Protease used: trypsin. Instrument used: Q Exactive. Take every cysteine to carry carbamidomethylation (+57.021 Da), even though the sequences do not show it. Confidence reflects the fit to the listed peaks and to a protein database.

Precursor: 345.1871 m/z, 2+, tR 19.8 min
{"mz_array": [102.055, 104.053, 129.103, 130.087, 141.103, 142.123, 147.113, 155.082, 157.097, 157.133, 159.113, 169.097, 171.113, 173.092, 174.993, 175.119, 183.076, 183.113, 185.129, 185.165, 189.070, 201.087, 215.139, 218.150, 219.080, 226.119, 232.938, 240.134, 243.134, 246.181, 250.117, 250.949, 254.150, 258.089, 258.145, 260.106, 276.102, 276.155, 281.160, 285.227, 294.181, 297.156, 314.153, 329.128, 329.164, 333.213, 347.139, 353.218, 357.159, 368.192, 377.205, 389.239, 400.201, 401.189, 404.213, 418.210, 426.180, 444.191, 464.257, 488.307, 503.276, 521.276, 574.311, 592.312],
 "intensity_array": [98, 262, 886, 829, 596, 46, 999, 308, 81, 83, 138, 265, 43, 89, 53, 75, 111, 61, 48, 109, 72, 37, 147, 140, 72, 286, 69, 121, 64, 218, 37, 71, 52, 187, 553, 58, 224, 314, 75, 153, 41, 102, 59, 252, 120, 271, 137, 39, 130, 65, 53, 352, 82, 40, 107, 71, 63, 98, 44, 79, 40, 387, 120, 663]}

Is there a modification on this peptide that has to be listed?
The answer is no.

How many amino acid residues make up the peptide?
Its length is 7 residues.

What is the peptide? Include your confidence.
  PAGMSVK, high

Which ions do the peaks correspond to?
147.113,y1
246.181,y2
333.213,y3
464.257,y4
521.276,y5
592.312,y6
169.097,b2
226.119,b3
357.159,b4
444.191,b5
129.103,y1-H2O
130.087,y1-NH3
426.180,b5-H2O
141.103,a2
329.164,a4
189.070,internal-GM
219.080,internal-MS
258.089,internal-GMS-H2O
260.106,internal-AGM
276.102,internal-GMS
347.139,internal-AGMS
104.053,imm(M)

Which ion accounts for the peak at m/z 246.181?
The peak at m/z 246.181 belongs to y2, i.e. the last 2 residues (VK), charge 1+.

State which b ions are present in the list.
b2, b3, b4 and b5.